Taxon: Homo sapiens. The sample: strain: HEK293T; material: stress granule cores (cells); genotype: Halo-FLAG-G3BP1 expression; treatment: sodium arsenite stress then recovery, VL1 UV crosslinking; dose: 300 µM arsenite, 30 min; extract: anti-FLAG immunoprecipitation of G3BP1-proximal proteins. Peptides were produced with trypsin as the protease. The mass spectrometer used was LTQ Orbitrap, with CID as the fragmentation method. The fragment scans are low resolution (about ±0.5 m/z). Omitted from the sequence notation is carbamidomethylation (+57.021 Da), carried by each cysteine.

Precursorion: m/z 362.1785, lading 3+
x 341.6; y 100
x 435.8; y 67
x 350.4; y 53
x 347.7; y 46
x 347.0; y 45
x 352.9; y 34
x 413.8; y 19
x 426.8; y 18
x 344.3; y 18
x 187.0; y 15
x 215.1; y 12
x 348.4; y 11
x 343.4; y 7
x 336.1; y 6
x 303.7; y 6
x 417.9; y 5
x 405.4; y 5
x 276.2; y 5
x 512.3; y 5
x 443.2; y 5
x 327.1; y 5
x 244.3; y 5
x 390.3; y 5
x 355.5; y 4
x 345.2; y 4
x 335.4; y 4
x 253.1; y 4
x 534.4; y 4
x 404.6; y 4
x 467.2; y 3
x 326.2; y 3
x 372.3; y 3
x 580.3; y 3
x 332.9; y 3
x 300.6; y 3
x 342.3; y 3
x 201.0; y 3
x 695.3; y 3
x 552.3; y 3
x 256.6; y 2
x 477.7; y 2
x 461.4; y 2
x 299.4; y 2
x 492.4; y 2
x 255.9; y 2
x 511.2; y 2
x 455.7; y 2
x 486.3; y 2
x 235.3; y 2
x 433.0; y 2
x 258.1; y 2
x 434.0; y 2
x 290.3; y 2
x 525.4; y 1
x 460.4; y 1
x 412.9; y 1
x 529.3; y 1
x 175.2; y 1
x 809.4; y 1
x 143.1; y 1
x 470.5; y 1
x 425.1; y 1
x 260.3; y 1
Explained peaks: 276.2: y2 +TR, 390.3: y3 +N, 253.1: y4²⁺ +D, 435.8: y7²⁺ +LD[+23.9581]I, 215.1: b2 +TL, 467.2: b4 +LD[+23.9581], 580.3: b5 +I, 695.3: b6 +D, 348.4: b6²⁺, 405.4: b7²⁺ +N, 372.3: y3-H2O, 426.8: y7-H2O²⁺, 187.0: a2
Peptide call: TLLDIDNTR plus an aluminium ion in place of three protons (+23.958 Da), site not determined
P(correct): 90%
Species: Homo sapiens
Observed mass: 1083.514 Da